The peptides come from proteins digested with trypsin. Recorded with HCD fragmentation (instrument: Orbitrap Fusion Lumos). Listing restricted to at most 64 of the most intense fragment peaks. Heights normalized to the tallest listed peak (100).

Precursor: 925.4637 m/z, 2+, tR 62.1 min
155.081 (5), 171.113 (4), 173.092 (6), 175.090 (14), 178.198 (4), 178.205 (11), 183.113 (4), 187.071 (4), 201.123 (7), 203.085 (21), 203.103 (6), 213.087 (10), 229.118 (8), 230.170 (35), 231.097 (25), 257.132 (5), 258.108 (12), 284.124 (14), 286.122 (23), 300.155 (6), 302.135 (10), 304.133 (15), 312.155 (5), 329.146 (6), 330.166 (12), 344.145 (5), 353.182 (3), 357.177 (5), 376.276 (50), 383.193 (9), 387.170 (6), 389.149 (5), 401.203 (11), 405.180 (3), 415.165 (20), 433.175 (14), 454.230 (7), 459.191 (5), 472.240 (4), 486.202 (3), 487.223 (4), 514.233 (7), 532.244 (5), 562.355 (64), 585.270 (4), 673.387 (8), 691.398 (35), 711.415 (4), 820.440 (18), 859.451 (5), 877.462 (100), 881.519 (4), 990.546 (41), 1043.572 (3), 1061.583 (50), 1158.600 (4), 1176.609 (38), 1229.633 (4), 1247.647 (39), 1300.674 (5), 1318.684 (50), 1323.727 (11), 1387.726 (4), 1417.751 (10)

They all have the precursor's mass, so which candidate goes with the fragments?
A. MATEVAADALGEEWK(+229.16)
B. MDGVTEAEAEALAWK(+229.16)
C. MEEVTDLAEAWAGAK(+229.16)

Answer: A
Counting the matched b and y ions gives 15 for A, 2 for B and 1 for C.

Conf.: 0.99
Assignments: 155.08 (int AT-18); 171.11 (int VA); 173.09 (int AT); 175.09 (a2); 187.07 (int AD); 201.12 (int EV-28); 203.09 (b2); 203.10 (int TE-28); 213.09 (int TE-18); 229.12 (int EV); 230.17 (tag ion); 231.10 (int TE); 258.11 (int AAD); 284.12 (int ATE-18); 286.12 (b3-18); 300.16 (int EVA); 302.14 (int ATE); 304.13 (b3); 312.16 (int TEV-18); 329.15 (int AADA); 330.17 (int TEV); 357.18 (int VAAD); 376.28 (y1); 401.20 (int ATEV); 405.18 (a4); 415.17 (b4-18); 433.18 (b4); 514.23 (b5-18); 532.24 (b5); 562.36 (y2); 585.27 (b6-18); 673.39 (y3-18); 691.40 (y3); 820.44 (y4); 859.45 (y5-18); 877.46 (y5); 990.55 (y6); 1043.57 (y7-18); 1061.58 (y7); 1158.60 (y8-18); 1176.61 (y8); 1229.63 (y9-18); 1247.65 (y9); 1300.67 (y10-18); 1318.68 (y10); 1417.75 (y11)